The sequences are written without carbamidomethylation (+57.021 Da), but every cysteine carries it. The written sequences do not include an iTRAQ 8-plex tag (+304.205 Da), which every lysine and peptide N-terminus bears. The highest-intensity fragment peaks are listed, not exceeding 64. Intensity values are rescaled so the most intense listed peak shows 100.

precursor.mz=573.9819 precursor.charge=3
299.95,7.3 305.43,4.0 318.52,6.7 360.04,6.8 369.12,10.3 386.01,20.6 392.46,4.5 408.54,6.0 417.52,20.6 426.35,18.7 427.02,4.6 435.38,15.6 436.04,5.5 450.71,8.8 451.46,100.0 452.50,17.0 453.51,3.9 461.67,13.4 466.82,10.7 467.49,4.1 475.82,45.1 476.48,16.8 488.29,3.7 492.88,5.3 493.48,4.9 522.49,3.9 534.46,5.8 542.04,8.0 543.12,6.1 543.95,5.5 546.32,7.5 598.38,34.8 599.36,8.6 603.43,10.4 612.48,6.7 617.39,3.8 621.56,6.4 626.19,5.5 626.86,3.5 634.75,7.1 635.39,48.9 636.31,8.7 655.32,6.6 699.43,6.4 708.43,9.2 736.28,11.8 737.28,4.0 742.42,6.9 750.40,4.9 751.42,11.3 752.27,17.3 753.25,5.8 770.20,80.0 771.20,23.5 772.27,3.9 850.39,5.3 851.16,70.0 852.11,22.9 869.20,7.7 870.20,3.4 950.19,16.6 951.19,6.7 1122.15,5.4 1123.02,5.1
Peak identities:
y1 +K 451.46
y2 +F 598.38
y3 +G 655.32
y4 +N(+0.98) 770.20
y5^2+ +V 435.38
b5 736.28
b5^2+ 369.12
b6 +D 851.16
b6^2+ 426.35
b7 +V 950.19
b7^2+ 475.82
y4-H2O 752.27
b7-H2O^2+ 466.82
b10^2+ or b4 635.39
y1 isotope 452.50
y2 isotope 599.36
b5 isotope 737.28
y4 isotope 771.20
b6 isotope 852.11
b7 isotope 951.19
Candidate: STAATDVN(+0.98)GFK
How sure: 99%
PTMs: deamidation on N8
Molecular formula: C61[13C]14H122N18[15N]2O25
Monoisotopic mass: 1718.9300 Da
Matched intensity: 65%
Cleavages seen: 6 of 10
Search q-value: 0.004
Precursor neutral mass: 1718.924 Da
Residues whose order the peaks leave open: S1-T5

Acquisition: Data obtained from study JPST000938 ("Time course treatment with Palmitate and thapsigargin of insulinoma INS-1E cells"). The analysed material came from Rattus rattus. Recorded for this sample: material: INS-1E insulinoma cells; strain: INS-1E. Digestion: trypsin. Precursors were fragmented using CID; instrument: LTQ Orbitrap Velos. MS2 resolution: low (0.5 m/z tolerance).